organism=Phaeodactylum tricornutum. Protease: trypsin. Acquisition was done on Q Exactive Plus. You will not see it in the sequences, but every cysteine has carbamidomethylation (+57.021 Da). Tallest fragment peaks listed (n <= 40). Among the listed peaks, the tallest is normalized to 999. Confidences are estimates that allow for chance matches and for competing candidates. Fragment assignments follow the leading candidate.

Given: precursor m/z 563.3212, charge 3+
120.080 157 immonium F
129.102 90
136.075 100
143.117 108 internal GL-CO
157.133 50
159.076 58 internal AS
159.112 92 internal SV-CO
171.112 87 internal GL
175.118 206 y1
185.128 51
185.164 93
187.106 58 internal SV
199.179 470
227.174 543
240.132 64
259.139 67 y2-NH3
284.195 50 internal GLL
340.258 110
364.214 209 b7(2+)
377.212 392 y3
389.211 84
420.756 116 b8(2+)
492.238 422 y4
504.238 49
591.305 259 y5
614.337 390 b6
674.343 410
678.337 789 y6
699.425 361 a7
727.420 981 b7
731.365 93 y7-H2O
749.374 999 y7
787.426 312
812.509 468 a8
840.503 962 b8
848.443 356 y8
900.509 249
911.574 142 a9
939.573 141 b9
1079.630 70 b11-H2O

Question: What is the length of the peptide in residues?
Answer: Number of residues: 16.

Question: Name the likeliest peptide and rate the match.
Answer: RPFGVGLLVASVDTTR
Conf.: 0.99
Probable co-eluting peptide: ILILGLDNAGK [z=2] - b2 227.174, b3 340.258, y4 389.211, y5 504.238, y7 674.343, y8 787.426, y9 900.509